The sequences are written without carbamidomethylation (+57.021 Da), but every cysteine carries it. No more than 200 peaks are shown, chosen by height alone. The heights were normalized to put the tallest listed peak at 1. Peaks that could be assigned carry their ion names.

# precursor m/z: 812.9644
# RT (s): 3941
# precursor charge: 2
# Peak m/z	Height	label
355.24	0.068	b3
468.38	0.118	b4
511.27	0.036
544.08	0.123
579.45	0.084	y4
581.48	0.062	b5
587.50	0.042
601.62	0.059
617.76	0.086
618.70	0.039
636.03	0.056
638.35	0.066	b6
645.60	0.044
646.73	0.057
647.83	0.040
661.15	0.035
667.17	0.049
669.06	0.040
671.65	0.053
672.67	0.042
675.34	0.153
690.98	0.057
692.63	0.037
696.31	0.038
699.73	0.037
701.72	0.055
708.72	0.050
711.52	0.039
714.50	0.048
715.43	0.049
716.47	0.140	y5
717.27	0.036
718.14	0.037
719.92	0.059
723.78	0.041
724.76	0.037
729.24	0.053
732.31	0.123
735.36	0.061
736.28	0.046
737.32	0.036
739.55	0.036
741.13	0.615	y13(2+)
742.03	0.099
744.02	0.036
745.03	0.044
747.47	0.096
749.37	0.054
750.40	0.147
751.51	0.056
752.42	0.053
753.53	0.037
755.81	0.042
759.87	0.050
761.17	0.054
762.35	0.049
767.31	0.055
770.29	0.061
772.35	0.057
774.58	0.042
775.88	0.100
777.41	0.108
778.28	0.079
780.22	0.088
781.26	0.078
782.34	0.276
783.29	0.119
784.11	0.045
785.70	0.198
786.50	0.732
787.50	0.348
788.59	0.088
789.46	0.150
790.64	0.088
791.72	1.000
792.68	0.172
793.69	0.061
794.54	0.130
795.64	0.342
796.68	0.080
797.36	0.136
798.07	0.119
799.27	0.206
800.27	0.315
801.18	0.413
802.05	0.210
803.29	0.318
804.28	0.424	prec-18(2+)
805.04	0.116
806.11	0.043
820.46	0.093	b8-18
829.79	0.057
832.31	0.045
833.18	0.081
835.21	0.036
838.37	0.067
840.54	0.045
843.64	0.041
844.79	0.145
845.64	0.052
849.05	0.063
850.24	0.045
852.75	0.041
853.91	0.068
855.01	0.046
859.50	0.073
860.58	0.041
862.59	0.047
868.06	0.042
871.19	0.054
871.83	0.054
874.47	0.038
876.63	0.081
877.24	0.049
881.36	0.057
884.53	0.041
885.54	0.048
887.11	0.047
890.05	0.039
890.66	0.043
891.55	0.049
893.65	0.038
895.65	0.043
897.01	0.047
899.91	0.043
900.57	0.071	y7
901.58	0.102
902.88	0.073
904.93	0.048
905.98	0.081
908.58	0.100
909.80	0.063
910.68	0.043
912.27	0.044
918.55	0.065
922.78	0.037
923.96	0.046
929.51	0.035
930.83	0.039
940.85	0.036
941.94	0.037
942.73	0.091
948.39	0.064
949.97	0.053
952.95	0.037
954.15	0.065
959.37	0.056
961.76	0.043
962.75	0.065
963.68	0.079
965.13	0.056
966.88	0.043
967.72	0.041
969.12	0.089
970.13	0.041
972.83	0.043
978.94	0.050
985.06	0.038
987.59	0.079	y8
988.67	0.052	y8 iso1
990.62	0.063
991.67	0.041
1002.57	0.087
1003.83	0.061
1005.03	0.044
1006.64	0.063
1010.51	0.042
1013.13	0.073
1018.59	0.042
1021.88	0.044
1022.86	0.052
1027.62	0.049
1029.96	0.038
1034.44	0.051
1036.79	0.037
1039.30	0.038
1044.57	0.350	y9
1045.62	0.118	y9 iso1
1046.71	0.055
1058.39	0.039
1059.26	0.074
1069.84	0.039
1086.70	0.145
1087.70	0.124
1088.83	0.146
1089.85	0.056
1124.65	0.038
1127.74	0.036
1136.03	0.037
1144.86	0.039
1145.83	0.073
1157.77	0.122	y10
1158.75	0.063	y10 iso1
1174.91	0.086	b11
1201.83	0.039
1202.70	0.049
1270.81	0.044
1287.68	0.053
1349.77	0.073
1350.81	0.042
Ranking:
1. [Carbamyl]-TPILLGSLAHQIYR	85%
PTMs: carbamylation on the N-terminus; Formula: C74H121N21O20; Monoisotopic mass: 1623.9097 Da; Error: +2.8 ppm; Backbone bonds with an ion: 9 of 13; Source protein: 3-hydroxyisobutyrate dehydrogenase, mitochondrial (Hibadh, Q99L13); Protein's organism: Mus musculus; Observed mass: 1623.914 Da

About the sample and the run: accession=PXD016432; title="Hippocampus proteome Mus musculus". In terms of species, the sample is from Mus musculus. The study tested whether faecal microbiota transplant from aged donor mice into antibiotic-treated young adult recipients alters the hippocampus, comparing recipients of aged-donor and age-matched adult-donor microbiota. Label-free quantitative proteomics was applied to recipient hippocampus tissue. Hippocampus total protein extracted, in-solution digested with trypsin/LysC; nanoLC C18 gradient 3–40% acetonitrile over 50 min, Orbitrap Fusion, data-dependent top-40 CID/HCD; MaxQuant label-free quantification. The peptides come from proteins digested with trypsin. Note that the data were acquired on Orbitrap Fusion ETD with CID fragmentation. Low-resolution MS/MS; allow 0.5 m/z on fragment masses.